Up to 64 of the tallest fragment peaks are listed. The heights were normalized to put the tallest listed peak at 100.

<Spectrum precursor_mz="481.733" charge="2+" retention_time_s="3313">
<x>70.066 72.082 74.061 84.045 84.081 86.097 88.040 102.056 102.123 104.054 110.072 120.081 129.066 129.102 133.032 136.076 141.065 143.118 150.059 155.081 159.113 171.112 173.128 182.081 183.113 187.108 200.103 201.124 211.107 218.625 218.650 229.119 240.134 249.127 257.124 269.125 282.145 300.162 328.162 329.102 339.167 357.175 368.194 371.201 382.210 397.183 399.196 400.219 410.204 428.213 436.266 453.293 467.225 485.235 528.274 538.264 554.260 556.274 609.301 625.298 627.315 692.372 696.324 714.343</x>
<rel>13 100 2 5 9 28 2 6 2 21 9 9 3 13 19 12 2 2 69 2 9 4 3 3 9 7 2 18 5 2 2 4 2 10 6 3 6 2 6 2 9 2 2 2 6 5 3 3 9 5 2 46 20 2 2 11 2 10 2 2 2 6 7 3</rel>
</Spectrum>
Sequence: EVAGAGAASVM
ID confidence: 0.99
Molecular formula: C39H67N11O15S; Monoisotopic mass: 961.4539 Da; Intensity explained: 59%; Bond coverage: 8 of 10; From protein: Phospholipase A and acyltransferase 3 (PLAAT3, P53816)
Matched peaks: 150.059: y1 | 249.127: y2 | 229.119: b2 | 357.175: b4 | 428.213: b5 | 485.235: b6 | 556.274: b7 | 627.315: b8 | 714.343: b9 | 211.107: b2-H2O | 282.145: b3-H2O | 339.167: b4-H2O | 410.204: b5-H2O | 467.225: b6-H2O | 538.264: b7-H2O | 609.301: b8-H2O | 102.056: a1 | 201.124: a2 | 400.219: a5 | 129.066: internal AG | 143.118: internal VA-CO | 159.113: internal SV-CO | 171.112: internal VA | 187.108: internal SV | 200.103: internal AGA | 257.124: internal AGAG | 72.082: imm. V | 84.045: imm. E-H2O | 104.054: imm. M

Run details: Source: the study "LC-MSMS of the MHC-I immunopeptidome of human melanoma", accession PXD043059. Species: Homo sapiens. Experimental condition: extract: MHC class I immunoprecipitated peptides. Undigested sample; no protease applied. What were the spectra measured on? orbitrap.